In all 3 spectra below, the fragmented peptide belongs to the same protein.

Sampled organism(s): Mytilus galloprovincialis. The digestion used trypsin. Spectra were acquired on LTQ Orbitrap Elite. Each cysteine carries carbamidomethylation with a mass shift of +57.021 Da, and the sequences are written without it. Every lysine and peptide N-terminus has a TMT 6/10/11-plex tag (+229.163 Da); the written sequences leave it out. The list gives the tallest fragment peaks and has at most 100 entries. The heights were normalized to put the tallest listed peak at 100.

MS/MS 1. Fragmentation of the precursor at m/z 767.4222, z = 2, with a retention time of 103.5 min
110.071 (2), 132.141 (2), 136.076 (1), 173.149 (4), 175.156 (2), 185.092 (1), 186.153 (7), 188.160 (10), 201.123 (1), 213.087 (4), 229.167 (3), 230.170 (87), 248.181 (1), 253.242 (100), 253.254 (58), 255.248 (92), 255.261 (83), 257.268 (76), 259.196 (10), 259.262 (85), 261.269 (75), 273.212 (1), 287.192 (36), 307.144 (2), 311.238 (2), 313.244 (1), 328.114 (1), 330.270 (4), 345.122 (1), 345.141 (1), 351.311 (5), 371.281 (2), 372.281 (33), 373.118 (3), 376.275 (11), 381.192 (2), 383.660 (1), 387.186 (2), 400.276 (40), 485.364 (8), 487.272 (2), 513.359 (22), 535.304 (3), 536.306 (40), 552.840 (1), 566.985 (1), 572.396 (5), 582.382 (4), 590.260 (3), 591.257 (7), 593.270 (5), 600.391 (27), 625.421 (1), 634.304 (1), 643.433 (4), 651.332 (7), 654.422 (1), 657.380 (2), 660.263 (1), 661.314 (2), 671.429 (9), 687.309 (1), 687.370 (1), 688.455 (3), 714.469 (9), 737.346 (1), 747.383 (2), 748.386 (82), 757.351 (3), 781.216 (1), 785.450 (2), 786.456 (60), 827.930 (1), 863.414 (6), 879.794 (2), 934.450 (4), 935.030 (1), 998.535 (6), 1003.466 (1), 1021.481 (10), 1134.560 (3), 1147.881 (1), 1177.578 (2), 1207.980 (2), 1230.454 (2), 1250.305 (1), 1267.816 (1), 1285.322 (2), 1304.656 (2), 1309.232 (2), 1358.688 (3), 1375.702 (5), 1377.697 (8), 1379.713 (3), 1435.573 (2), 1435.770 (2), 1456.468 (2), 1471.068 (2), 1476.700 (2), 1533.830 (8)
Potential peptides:
#1 GLLSADPDCK (high)
Peak identities: y1 376.275, y2 536.306, y3 651.332, y4 748.386, y5 863.414, y6 934.450, y7 1021.481, y8 1134.560, b1 287.192, b2 400.276, b3 513.359, b4 600.391, b5 671.429, b6 786.456, b8 998.535, y3-NH3 634.304, y7-H2O 1003.466, b4-H2O 582.382, a1 259.196, a2 372.281, a3 485.364, a4 572.396, a5 643.433, precursor 1533.830, int(DPD) 328.114, int(PDC) 373.118, int(LSAD) 387.186, intact tag 230.170

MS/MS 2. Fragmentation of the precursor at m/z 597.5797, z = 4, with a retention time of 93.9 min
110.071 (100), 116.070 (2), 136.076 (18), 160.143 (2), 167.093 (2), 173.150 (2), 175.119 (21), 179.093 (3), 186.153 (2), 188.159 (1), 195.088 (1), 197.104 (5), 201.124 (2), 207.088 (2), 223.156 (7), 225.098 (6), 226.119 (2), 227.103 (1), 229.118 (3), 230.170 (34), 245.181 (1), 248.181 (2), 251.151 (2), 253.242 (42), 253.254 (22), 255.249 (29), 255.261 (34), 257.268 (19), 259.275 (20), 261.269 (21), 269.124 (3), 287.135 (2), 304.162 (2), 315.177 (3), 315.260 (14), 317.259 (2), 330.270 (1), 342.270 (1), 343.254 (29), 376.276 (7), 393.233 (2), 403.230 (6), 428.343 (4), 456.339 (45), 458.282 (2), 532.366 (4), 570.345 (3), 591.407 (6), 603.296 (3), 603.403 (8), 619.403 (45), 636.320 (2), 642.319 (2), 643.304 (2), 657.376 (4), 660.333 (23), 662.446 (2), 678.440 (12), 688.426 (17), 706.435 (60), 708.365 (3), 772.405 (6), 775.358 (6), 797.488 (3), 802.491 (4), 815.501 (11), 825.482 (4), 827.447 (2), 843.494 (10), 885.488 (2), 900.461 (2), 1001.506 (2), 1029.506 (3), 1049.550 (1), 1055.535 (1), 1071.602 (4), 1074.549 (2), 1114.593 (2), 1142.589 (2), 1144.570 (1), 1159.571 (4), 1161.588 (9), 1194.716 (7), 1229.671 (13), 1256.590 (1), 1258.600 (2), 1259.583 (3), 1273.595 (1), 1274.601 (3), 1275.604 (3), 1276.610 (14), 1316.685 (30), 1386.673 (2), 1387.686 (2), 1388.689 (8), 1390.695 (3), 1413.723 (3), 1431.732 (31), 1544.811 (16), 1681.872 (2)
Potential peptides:
#1 ILYSHIDSPKDQEVER (high)
Peak identities: y1 175.119, y2 304.162, y3 403.230, y5 660.333, y6 775.358, y8 1229.671, y10 1431.732, y11 1544.811, y12 1681.872, b1 343.254, b2 456.339, b3 619.403, b4 706.435, b5 843.494, b7 1071.602, y2-NH3 287.135, y5-H2O 642.319, y5-NH3 643.304, y10-H2O 1413.723, b4-H2O 688.426, b5-H2O 825.482, a1 315.260, a2 428.343, a3 591.407, a4 678.440, a5 815.501, int(SH-CO) 197.104, int(ID-CO) 201.124, int(SH-H2O) 207.088, int(HI-CO) 223.156, int(SH) 225.098, int(ID) 229.118, int(HI) 251.151, int(PKD) 570.345, int(DSPK) 657.376, int(PKDQE) 827.447, imm(H) 110.071, imm(Y) 136.076, intact tag 230.170

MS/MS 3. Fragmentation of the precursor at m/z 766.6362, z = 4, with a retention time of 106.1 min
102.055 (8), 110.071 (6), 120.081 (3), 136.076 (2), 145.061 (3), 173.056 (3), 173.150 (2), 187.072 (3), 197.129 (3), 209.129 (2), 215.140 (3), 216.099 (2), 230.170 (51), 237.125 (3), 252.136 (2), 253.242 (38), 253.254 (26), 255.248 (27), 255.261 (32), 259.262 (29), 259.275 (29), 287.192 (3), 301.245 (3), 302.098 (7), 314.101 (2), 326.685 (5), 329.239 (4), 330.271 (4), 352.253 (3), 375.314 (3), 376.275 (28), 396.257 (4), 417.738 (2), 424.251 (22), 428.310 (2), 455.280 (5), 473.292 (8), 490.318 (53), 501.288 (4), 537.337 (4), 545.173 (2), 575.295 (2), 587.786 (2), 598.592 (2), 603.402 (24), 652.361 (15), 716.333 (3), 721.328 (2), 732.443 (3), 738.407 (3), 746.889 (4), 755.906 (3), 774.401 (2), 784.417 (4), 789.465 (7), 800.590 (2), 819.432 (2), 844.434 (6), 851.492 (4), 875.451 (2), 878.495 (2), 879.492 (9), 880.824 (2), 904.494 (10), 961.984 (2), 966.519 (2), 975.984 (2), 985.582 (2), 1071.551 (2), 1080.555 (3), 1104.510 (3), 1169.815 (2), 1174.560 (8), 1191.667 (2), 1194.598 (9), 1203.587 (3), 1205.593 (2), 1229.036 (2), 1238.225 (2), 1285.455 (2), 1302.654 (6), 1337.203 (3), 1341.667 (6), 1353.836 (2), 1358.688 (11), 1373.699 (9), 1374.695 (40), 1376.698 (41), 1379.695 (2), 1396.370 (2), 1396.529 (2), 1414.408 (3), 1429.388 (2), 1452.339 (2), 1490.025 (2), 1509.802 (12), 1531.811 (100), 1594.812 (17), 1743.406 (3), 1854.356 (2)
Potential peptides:
#1 GHLDNISNNFM(ox)IGATNSENGEINK (high)
Peak identities: y1 376.275, y2 490.318, y3 603.402, y4 732.443, y5 789.465, b1 287.192, b2 424.251, b3 537.337, b4 652.361, b4²⁺ 326.685, b6 879.492, b7 966.519, b8 1080.555, b9 1194.598, b10 1341.667, y2-NH3 473.292, b13-CH4SO 1594.812, a2 396.257, a6 851.492, imm(E) 102.055, imm(H) 110.071, imm(F) 120.081, intact tag 230.170

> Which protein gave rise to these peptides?
Aconitate hydratase, mitochondrial (MGAL_10B008954, A0A8B6CGZ3).

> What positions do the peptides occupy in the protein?
ILYSHIDSPKDQEVER (71-86), GLLSADPDCK (326-335), GHLDNISNNFMIGATNSENGEINK (610-633).

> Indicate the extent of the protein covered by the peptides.
6% of the sequence (50 out of 782 residues).